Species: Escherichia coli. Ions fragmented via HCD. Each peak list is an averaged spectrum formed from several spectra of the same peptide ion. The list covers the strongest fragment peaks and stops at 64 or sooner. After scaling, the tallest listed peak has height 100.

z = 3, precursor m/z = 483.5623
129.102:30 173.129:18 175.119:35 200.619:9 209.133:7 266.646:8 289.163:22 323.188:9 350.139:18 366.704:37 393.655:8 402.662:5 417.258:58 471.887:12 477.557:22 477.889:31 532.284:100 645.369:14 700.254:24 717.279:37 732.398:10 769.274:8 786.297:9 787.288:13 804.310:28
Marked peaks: 175.119: y1; 200.619: y3-NH3²⁺; 209.133: y3²⁺; 266.646: y4²⁺; 289.163: y2; 323.188: y5²⁺; 350.139: b6-H2O²⁺; 366.704: y6²⁺; 393.655: b7-H2O²⁺; 402.662: b7²⁺; 417.258: y3; 477.557: p-H2O³⁺; 477.889: p-NH3³⁺; 532.284: y4; 645.369: y5; 700.254: b6-NH3; 717.279: b6; 732.398: y6; 786.297: b7-H2O; 787.288: b7-NH3; 804.310: b7
Proposed peptide: QDRDSDSLDKNR
P(correct): 99%
Molecular formula: C55H93N21O25; Monoisotopic mass: 1447.6651 Da; Intensity explained: 88%; From protein: Colicin I receptor (cirA, P17315); Protein positions: 260-271; Protein's organism: Escherichia coli; Order taken from the database: Q1-D6